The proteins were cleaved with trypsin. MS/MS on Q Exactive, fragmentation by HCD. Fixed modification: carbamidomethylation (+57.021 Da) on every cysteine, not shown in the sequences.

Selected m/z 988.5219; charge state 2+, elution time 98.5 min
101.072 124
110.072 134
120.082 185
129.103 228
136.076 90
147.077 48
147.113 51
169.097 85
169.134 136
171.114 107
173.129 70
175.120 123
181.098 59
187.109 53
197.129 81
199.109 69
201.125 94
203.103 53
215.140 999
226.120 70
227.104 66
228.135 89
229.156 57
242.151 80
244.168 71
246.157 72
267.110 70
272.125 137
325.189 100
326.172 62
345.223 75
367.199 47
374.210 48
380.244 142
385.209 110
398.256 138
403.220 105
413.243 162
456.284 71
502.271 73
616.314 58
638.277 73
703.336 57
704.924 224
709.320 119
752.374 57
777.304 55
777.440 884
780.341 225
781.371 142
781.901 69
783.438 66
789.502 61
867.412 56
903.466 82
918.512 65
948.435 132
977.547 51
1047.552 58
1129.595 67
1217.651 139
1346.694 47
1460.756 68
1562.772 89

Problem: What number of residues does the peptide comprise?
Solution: A total of 18 residues.

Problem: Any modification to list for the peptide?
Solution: Nope.

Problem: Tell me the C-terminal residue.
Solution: Arginine (R).

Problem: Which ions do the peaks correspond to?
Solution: Q immonium (101.072), F immonium (120.082), y1 (175.120), b2 (203.103), y2 (246.157), b3-H2O (272.125), y3 (345.223), b4-H2O (385.209), b4 (403.220), y8 (918.512), y9 (1047.552), b11 (1129.595), y11 (1217.651), y12 (1346.694), y13 (1460.756)

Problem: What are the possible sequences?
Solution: TTSLINEGLEANQFLVAR
ID confidence: almost certain

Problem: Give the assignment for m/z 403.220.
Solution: mz=403.220; ion=b4; description=the first 4 residues (TTSL), charge 1+